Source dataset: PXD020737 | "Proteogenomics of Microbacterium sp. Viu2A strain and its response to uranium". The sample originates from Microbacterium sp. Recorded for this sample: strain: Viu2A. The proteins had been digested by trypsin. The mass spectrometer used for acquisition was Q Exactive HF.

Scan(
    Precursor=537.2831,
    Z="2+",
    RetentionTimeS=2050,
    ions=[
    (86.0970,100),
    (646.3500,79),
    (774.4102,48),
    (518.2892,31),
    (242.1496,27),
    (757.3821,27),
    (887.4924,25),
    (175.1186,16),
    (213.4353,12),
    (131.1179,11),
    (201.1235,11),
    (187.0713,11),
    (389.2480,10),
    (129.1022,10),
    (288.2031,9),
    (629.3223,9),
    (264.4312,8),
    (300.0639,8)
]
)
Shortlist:
1. ADLQQETLR	0.99
Formula: C44H76N14O17 | Calculated monoisotopic mass: 1072.5513 Da | Precursor mass error: +0.3 ppm | Neutral mass: 1072.552 Da | Stretches of unproven order: A1-D2
Fragment assignments: 175.1186: y1, 288.2031: y2, 389.2480: y3, 518.2892: y4, 646.3500: y5, 774.4102: y6, 887.4924: y7, 187.0713: b2, 629.3223: y5-NH3, 757.3821: y6-NH3, 242.1496: internal-LQ, 86.0970: Imm-L/I